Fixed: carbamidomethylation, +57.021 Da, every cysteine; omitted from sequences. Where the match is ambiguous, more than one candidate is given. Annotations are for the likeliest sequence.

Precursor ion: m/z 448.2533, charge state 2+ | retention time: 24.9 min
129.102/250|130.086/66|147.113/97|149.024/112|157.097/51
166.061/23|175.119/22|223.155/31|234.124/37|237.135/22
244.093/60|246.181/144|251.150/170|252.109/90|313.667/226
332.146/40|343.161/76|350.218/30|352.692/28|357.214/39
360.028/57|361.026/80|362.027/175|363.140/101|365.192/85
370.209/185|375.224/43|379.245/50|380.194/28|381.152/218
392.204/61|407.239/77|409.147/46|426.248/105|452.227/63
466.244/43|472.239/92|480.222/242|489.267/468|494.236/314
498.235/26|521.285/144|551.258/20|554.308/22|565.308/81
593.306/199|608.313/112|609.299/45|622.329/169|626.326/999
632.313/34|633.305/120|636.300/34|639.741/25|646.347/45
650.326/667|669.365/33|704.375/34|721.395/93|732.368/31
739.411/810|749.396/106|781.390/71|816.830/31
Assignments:
147.113: y1+ +K
246.181: y2+ +V
375.224: y3+ +E
489.267: y4+ +N
626.326: y5+ +H
313.667: y5++
739.411: y6+ +L
370.209: y6++
157.097: b2+ +GV
407.239: b4+ +LH
521.285: b5+ +N
650.326: b6+ +E
749.396: b7+ +V
130.086: y1-NH3+
357.214: y3-H2O+
472.239: y4-NH3+
608.313: y5-H2O+
609.299: y5-NH3+
721.395: y6-H2O+
632.313: b6-H2O+
633.305: b6-NH3+
732.368: b7-NH3+
129.102: a2+
379.245: a4+
622.329: a6+
223.155: LH-CO internal
244.093: NE internal
251.150: LH internal
252.109: HN internal
343.161: NEV internal
350.218: VLH internal
363.140: HNE-H2O internal
365.192: LHN internal
381.152: HNE internal
480.222: HNEV internal
494.236: LHNE internal
Candidate: GVLHNEVK
Assignment confidence: 99%
Bonds covered: 6 of 7; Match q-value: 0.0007; Protein match: Proteoglycan 4 (PRG4, Q92954); Species: Homo sapiens

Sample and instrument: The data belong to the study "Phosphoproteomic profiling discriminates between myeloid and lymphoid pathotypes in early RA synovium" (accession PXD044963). The specimen is from Homo sapiens. Recorded for this sample: material: synovial tissue biopsy; clinical group: rheumatoid arthritis, myeloid pathotype; treatment: none (treatment-naive); extract: total proteome. Proteins were cut into peptides with trypsin. The instrument in this experiment was Q Exactive.